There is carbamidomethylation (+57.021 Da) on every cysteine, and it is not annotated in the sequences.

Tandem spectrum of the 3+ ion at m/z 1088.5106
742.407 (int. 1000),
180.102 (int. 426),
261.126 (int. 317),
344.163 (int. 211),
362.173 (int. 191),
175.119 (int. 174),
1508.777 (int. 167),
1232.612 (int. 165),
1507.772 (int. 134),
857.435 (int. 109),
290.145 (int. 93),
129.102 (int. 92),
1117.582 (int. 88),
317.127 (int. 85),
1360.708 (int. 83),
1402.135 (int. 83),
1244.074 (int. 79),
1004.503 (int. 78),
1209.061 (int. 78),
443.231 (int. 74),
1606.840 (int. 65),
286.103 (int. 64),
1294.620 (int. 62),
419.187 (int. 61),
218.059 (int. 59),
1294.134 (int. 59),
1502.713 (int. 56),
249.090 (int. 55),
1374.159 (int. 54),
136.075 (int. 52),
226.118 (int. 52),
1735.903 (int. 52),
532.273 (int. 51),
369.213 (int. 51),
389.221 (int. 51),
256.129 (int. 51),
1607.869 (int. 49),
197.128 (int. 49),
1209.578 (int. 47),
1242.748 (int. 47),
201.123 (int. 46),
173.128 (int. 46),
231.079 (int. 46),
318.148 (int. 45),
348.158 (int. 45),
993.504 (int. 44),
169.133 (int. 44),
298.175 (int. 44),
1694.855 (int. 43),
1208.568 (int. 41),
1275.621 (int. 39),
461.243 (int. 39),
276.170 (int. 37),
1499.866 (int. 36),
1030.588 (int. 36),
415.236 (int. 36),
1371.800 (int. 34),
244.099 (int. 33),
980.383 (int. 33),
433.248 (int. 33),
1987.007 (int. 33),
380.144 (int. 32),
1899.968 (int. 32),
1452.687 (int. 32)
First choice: IM[Oxidation]TVGCVAGDEESYEVFKDLFDPIIEDR
Posterior probability: 99%
Cleavages seen: 19 of 27
Source protein: Creatine kinase B-type (CKB, P12277)
Location: 69-96
Observed mass: 3262.510 Da
Matched peaks:
175.119  y1
290.145  y2
419.187  y3
532.273  y4
742.407  y6
857.435  y7
1004.503  y8
1117.582  y9
1232.612  y10
1360.708  y11
1507.772  y12
1606.840  y13
1735.903  y14
993.504  y16++
1208.568  y20++
1244.074  y21++
1402.135  y24++
261.126  b2
362.173  b3
461.243  b4
197.128  b2-CH4SO
298.175  b3-CH4SO
344.163  b3-H2O
443.231  b4-H2O
433.248  a4
173.128  internal TV-CO
201.123  internal TV
218.059  internal GC
231.079  internal M[Oxidation]T-H2O
249.090  internal M[Oxidation]T
276.170  internal FK
317.127  internal VGC
348.158  internal M[Oxidation]TV
380.144  internal ESY
136.075  imm Y
1209.061  y20++ iso1
1508.777  y12 iso1

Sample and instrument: Organism(s): Homo sapiens. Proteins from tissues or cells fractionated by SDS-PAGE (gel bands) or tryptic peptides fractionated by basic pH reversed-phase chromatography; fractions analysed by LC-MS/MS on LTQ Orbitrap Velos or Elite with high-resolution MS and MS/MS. Conditions of this sample: clinical group: histologically normal; time: fetal; material: heart; extract: basic reversed-phase peptide fractionation; method: basic reversed-phase fractionation, LTQ Orbitrap Elite; fraction: 13. Fragmentation by HCD.